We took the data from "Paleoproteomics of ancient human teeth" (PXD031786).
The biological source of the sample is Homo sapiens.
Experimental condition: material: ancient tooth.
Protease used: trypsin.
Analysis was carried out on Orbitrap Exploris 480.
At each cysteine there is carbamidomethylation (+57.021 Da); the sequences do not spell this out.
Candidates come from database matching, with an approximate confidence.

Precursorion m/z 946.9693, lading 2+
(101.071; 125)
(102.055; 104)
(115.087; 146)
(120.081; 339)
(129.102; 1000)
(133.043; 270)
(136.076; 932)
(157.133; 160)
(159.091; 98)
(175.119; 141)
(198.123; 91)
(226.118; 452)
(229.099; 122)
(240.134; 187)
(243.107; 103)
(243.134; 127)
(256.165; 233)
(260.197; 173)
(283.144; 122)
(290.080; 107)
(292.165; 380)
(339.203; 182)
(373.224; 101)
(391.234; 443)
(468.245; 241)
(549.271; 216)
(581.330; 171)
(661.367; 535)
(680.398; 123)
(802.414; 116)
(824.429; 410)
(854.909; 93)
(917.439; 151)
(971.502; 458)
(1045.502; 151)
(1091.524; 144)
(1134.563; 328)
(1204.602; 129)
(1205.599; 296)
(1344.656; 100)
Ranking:
1. ALCSEKLDQWLCEKL - almost certain
Elemental formula: C82H133N21O26S2 | Theoretical neutral mass: 1891.9172 Da | Bond coverage: 7 of 14 | Species: Bos taurus | Observed mass: 1891.924 Da
Peaks accounted for: 101.071: imm Q, 102.055: imm E, 133.043: imm C(cam), 157.133: a2, 159.091: imm W, 260.197: y2, 549.271: y4, 802.414: b7, 854.909: y13^2, 917.439: b8, 1045.502: b9, 1091.524: y8, 1204.602: y9, 1344.656: b11